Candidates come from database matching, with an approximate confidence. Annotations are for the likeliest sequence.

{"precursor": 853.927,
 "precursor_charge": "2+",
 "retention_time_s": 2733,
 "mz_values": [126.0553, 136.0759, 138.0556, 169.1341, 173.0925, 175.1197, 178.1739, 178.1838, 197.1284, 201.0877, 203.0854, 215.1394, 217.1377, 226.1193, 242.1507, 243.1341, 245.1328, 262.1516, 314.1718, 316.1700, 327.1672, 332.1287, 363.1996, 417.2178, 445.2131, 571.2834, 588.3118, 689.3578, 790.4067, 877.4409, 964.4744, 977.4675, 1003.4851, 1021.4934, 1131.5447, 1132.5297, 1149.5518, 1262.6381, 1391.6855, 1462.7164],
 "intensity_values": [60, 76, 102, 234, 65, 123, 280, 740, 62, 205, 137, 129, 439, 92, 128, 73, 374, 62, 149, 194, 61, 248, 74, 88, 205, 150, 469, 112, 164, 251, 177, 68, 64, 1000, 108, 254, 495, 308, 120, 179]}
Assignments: y1 at 175.12; y2 at 262.15; y3 at 363.20; y5 at 588.31; y6 at 689.36; y7 at 790.41; y8 at 877.44; y9 at 964.47; y10 at 1021.49; y11 at 1149.55; y12 at 1262.64; y13 at 1391.69; y14 at 1462.72; b2 at 245.13; b3 at 316.17; b4 at 445.21; y5-NH3 at 571.28; y10-H2O at 1003.49; y11-H2O at 1131.54; y11-NH3 at 1132.53; a2 at 217.14; a4 at 417.22; internal-AE-CO at 173.09; internal-AE at 201.09; internal-MA at 203.09; internal-EL-CO at 215.14; internal-PQ at 226.12; internal-LQ at 242.15; internal-EL at 243.13; internal-AEL at 314.17; internal-TPQ at 327.17; internal-MAE at 332.13
Shortlist:
1. IMAELQGSSTTPQTSR | 99%
Chemical formula: C69H119N21O27S
Theoretical neutral mass: 1705.8305 Da
Intensity explained: 81%
Bond coverage: 13 of 15
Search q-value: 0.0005
Precursor neutral mass: 1705.839 Da

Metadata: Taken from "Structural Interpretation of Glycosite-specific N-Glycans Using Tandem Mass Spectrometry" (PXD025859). Conditions of this sample: organism: Mus musculus; material: brain; treatment: fucosidase. Peptides were generated by digestion with trypsin. The fragmentation method was HCD, and the measurements were made on Orbitrap Fusion Lumos.